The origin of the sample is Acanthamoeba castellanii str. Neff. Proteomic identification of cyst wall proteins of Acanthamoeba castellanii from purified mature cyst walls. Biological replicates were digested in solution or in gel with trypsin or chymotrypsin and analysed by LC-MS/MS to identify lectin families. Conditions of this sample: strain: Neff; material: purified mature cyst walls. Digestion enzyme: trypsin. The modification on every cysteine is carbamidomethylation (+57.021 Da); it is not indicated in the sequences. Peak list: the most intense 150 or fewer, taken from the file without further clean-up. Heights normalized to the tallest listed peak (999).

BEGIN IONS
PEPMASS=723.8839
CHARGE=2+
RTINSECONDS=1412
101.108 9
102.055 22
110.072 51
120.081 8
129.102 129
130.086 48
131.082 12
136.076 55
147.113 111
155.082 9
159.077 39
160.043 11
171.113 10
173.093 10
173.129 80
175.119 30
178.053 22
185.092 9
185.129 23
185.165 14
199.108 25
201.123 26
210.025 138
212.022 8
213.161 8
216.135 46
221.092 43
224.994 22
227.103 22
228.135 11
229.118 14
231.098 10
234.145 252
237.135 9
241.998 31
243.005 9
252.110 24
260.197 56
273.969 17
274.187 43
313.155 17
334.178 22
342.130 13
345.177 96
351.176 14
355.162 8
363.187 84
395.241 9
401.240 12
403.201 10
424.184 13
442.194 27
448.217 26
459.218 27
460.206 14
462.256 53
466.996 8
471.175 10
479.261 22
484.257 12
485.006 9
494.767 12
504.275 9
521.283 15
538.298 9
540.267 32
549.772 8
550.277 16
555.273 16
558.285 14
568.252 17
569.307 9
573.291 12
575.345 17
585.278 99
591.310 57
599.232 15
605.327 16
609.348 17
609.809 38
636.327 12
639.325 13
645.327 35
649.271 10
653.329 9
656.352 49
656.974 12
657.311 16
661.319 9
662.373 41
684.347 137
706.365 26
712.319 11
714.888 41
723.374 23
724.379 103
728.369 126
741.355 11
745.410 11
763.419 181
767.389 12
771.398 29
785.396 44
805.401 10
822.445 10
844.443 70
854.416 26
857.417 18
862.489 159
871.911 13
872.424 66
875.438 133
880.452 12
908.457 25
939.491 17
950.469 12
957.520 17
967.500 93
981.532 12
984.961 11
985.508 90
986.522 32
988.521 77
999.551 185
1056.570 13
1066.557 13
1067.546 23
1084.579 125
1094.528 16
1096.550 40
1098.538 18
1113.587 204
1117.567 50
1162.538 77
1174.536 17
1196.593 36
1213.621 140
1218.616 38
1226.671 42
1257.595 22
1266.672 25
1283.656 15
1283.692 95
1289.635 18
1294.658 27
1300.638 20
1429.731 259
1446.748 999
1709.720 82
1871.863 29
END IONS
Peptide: YGLNHVTSLVESK
How sure: almost certain, 99%
Also possible: nothing close
Mods: none
Formula: C64H103N17O21
Theoretical neutral mass: 1445.7514 Da
Protein: 60S ribosomal protein L7a (ACA1_271300, L8GNH8)
Species: Acanthamoeba castellanii
Assignments:
imm. K	101.108
imm. E	102.055
imm. H	110.072
y1-H2O+	129.102
y1-NH3+	130.086
imm. Y	136.076
y1+	147.113
GL internal	171.113
VT-CO internal	173.129
LV-CO internal	185.165
VT internal	201.123
LV internal	213.161
y2-H2O+	216.135
b2+	221.092
LN internal	228.135
VE internal	229.118
y2+	234.145
HV internal	237.135
NH internal	252.110
b3+	334.178
y3-H2O+	345.177
NHV internal	351.176
y3+	363.187
VTSL internal	401.240
b4+	448.217
y4+	462.256
b9-H2O++	484.257
b5-NH3+	568.252
y5+	575.345
b5+	585.278
y11-NH3++	605.327
a6+	656.352
y6+	662.373
b6+	684.347
y7-H2O+	745.410
y7+	763.419
b7-H2O+	767.389
b7+	785.396
b8-H2O+	854.416
y8+	862.489
b8+	872.424
a9+	957.520
b9-H2O+	967.500
y9-H2O+	981.532
b9+	985.508
y9+	999.551
b10-H2O+	1066.557
b10-NH3+	1067.546
b10+	1084.579
y10-NH3+	1096.550
y10+	1113.587
b11-NH3+	1196.593
b11+	1213.621
y11+	1226.671
y12-NH3+	1266.672
y12+	1283.692
b12+	1300.638